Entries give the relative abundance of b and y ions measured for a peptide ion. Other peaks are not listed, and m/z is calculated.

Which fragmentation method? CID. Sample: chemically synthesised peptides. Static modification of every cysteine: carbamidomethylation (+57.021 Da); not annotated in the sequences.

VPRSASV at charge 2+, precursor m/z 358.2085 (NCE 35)
* 118.086:17 = y1
* 197.128:5 = b2
* 205.118:25 = y2
* 256.153:3 = b5^2+
* 276.155:4 = y3
* 299.669:23 = b6^2+
* 308.674:100 = y6^2+
* 353.230:20 = b3
* 440.262:2 = b4
* 511.299:42 = b5
* 519.289:25 = y5
* 598.331:86 = b6
* 616.341:81 = y6

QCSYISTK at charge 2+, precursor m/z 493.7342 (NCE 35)
* 147.113:1 = y1
* 248.160:6 = y2
* 289.096:5 = b2
* 335.193:100 = y3
* 429.705:1 = y7^2+
* 448.277:49 = y4
* 611.340:16 = y5
* 698.372:34 = y6
* 858.403:1 = y7

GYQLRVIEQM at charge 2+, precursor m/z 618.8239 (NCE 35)
* 278.117:12 = y2
* 349.151:5 = b3
* 407.159:19 = y3
* 415.748:1 = b7^2+
* 462.235:4 = b4
* 480.269:7 = b8^2+
* 508.781:7 = y8^2+
* 520.244:8 = y4
* 544.298:100 = b9^2+
* 590.313:11 = y9^2+
* 717.404:16 = b6
* 775.413:6 = y6
* 830.488:98 = b7
* 888.497:6 = y7
* 959.531:49 = b8
* 1016.556:1 = y8
* 1087.589:11 = b9

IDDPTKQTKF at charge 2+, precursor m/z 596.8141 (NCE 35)
* 229.118:11 = b2
* 294.181:7 = y2
* 344.145:22 = b3
* 376.719:4 = y6^2+
* 395.229:4 = y3
* 399.703:9 = b7^2+
* 425.245:63 = y7^2+
* 482.759:100 = y8^2+
* 514.275:59 = b9^2+
* 523.287:20 = y4
* 540.272:22 = y9^2+
* 542.246:2 = b5
* 651.382:4 = y5
* 670.341:4 = b6
* 752.430:11 = y6
* 798.399:7 = b7
* 849.483:28 = y7
* 899.447:26 = b8
* 964.510:7 = y8
* 1027.542:4 = b9

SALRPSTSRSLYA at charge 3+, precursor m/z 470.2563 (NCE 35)
* 159.076:7 = b2
* 253.118:10 = y2
* 272.160:1 = b3
* 348.687:2 = y6^2+
* 357.201:2 = b7^2+
* 428.262:3 = b4
* 442.727:2 = y8^2+
* 453.234:2 = y4
* 478.767:2 = b9^2+
* 491.254:1 = y9^2+
* 522.283:2 = b10^2+
* 569.304:6 = y10^2+
* 578.825:51 = b11^2+
* 609.336:1 = y5
* 625.846:79 = y11^2+
* 660.357:75 = b12^2+
* 661.365:100 = y12^2+
* 696.367:2 = y6

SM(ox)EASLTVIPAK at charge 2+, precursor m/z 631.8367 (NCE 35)
* 218.150:5 = y2
* 235.075:12 = b2
* 315.203:100 = y3
* 364.117:7 = b3
* 371.247:4 = y7^2+
* 428.287:47 = y4
* 435.154:17 = b4
* 514.803:2 = y10^2+
* 522.186:6 = b5
* 527.355:12 = y5
* 588.321:5 = y11^2+
* 736.318:5 = b7
* 741.487:16 = y7
* 828.519:41 = y8
* 835.387:17 = b8
* 899.556:22 = y9
* 948.471:47 = b9
* 1028.599:45 = y10
* 1045.523:1 = b10
* 1116.561:4 = b11

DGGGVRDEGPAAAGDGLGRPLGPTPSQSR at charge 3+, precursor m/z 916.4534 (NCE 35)
* 471.754:2 = y9^2+
* 520.280:1 = y10^2+
* 541.747:1 = b12^2+
* 542.268:3 = b6
* 574.294:2 = y5
* 626.841:3 = y12^2+
* 657.295:5 = b7
* 675.342:1 = y6
* 683.383:1 = y13^2+
* 711.894:100 = y14^2+
* 769.408:1 = y15^2+
* 772.395:3 = y7
* 776.853:2 = b18^2+
* 786.338:7 = b8
* 797.918:5 = y16^2+
* 829.416:5 = y8
* 833.437:2 = y17^2+
* 843.359:2 = b9
* 854.904:9 = b19^2+
* 868.956:3 = y18^2+
* 903.430:1 = b20^2+
* 904.474:2 = y19^2+
* 942.500:1 = y9
* 953.000:4 = y20^2+
* 959.972:1 = b21^2+
* 981.511:18 = y21^2+
* 988.483:3 = b22^2+
* 1011.449:1 = b11
* 1037.009:2 = b23^2+
* 1039.553:19 = y10
* 1046.032:11 = y22^2+
* 1082.486:6 = b12
* 1087.533:3 = b24^2+
* 1103.546:7 = y23^2+
* 1153.523:3 = b13
* 1179.575:2 = b26^2+
* 1181.597:2 = y24^2+
* 1195.654:1 = y11
* 1210.545:10 = b14
* 1252.676:3 = y12
* 1287.121:2 = b28^2+
* 1325.572:30 = b15

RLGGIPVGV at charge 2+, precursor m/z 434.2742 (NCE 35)
* 175.108:31 = y2
* 297.690:8 = b6^2+
* 347.224:5 = b7^2+
* 371.229:93 = y4
* 375.735:17 = b8^2+
* 384.235:1 = b4
* 497.319:100 = b5
* 594.372:1 = b6
* 693.441:72 = b7
* 750.462:18 = b8

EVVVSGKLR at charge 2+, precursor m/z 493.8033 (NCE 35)
* 175.119:60 = y1
* 229.118:50 = b2
* 288.203:10 = y2
* 328.187:30 = b3
* 330.214:20 = y6^2+
* 379.748:100 = y7^2+
* 416.298:50 = y3
* 427.255:60 = b4
* 429.282:20 = y8^2+
* 473.319:60 = y4
* 560.352:90 = y5
* 659.420:70 = y6
* 758.488:50 = y7
* 812.488:30 = b8

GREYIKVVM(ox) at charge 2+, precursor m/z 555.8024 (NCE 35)
* 166.053:19 = y1
* 214.130:3 = b2
* 246.646:2 = y4^2+
* 265.122:47 = y2
* 310.164:2 = b5^2+
* 343.172:4 = b3
* 364.190:8 = y3
* 374.211:6 = b6^2+
* 423.745:98 = b7^2+
* 473.279:100 = b8^2+
* 492.285:16 = y4
* 506.236:9 = b4
* 527.292:3 = y8^2+
* 605.369:4 = y5
* 619.320:52 = b5
* 747.415:81 = b6
* 768.432:6 = y6
* 846.483:69 = b7
* 897.475:7 = y7
* 945.552:44 = b8